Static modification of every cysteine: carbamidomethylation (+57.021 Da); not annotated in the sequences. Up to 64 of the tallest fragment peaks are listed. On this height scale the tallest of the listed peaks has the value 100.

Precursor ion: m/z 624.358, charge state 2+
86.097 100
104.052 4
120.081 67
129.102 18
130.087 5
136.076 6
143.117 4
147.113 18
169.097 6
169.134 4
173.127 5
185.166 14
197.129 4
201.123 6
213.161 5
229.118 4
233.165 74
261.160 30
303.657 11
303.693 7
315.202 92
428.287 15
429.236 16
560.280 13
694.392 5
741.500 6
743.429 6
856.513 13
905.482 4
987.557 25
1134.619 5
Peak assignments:
  147.113 y1
  315.202 y3
  428.287 y4
  856.513 y8
  987.557 y9
  1134.619 y10
  261.160 b2
  129.102 y1-H2O
  130.087 y1-NH3
  201.123 y2-NH3
  233.165 a2
  169.097 internal PA
  429.236 internal DSLL
  86.097 imm. L/I
  104.052 imm. M
  120.081 imm. F
Peptide candidates:
1) LFMDSLLIPAK	99%
Bond coverage: 6 of 10; Neutral mass: 1246.701 Da

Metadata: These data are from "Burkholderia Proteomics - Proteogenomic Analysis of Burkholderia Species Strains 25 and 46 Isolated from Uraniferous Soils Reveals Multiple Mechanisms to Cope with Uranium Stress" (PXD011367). Sample species: Burkholderia sp. H5.7(2011). Sample details: strain: SRS-46; genome: SAMN08567954; material: cells; treatment: uranyl nitrate; dose: 1000 µM uranium; time: 1 day; medium: 4 M medium with 0.04% yeast extract. Protein digestion was performed with trypsin. Instrument = Q Exactive.